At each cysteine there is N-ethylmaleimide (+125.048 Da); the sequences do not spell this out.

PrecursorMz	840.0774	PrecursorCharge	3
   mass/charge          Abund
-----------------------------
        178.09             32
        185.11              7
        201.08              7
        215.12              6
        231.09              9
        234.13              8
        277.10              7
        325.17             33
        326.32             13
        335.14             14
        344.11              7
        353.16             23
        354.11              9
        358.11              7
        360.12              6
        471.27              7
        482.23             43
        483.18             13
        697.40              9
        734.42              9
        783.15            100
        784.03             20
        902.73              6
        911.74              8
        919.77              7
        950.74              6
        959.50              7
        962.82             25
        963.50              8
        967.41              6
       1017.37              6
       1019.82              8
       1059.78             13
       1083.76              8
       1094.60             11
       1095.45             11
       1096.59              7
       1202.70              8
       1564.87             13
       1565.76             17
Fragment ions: 178.09 = a1; 234.13 = y2; 325.17 = a2; 335.14 = y3 or b2-H2O; 353.16 = b2; 482.23 = b3 or y4; 697.40 = y6; 734.42 = y12(2+); 783.15 = y13(2+); 959.50 = b15-H2O(2+); 962.82 = y16(2+); 1094.60 = y9; 1564.87 = y13
Top candidate: [Acetyl]-YFEITEEPPYIHFLNTFTSK, probability 0.35
Observed mass: 2517.210 Da

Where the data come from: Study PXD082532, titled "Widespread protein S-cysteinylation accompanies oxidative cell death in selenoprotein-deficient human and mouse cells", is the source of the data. Species listed for the study: Homo sapiens and Mus musculus. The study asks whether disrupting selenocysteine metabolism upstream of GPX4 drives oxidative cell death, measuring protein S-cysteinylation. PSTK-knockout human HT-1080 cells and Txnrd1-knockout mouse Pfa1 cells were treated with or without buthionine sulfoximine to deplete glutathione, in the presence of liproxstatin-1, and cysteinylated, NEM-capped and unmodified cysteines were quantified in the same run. Sample details: extract: in-gel tryptic digest. Peptides were generated by digestion with trypsin. How were the spectra acquired? On Orbitrap Fusion Lumos, using HCD. Fragment masses are of low resolution, good to about 0.5 m/z.